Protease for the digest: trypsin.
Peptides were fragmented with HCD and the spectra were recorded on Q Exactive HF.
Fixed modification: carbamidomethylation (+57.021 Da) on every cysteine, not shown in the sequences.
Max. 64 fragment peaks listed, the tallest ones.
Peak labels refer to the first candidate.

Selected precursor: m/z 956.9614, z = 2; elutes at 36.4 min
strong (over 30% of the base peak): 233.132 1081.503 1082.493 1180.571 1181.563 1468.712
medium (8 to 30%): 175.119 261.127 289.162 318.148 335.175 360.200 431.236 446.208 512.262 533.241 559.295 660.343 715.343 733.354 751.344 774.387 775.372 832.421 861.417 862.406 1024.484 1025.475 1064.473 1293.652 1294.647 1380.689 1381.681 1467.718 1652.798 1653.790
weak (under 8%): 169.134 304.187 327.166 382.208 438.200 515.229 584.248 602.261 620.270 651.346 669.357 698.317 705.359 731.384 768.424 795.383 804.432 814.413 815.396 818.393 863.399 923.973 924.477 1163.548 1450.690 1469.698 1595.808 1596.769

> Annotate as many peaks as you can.
ion	m/z
y1	175.119
y2	289.162
y3	360.200
y4	431.236
y5	559.295
y6	660.343
y7	774.387
y8	861.417
y9	1024.484
y10	1081.503
y11	1180.571
y12	1293.652
y13	1380.689
y14	1467.718
y16	1652.798
b2	261.127
b3	318.148
b4	446.208
b5	533.241
b6	620.270
b7	733.354
b8	832.421
y10-17	1064.473
y11-17	1163.548
y14-17	1450.690
y16-17^2+	818.393
b4-64	382.208
b5-18	515.229
b6-18	602.261
b7-64	669.357
b7-18	715.343
b8-64	768.424
b8-18	814.413
b8-17	815.396
a2	233.132
a7	705.359
a8	804.432
y12 M+1	1294.647
y13 M+1	1381.681
y14 M+1	1468.712
y16 M+1	1653.790

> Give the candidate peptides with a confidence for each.
M(ox)LGQSSLVGYSNTQAANR
Confidence: 0.99

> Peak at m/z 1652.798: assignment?
Ion y16 is the peak at m/z 1652.798: the last 16 residues (GQSSLVGYSNTQAANR), charge 1+.

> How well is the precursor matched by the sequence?
The deviation from the calculated m/z of 956.9627 is -1.4 ppm.

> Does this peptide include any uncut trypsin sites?
No.

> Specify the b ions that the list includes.
b2, b3, b4, b5, b6, b7 and b8.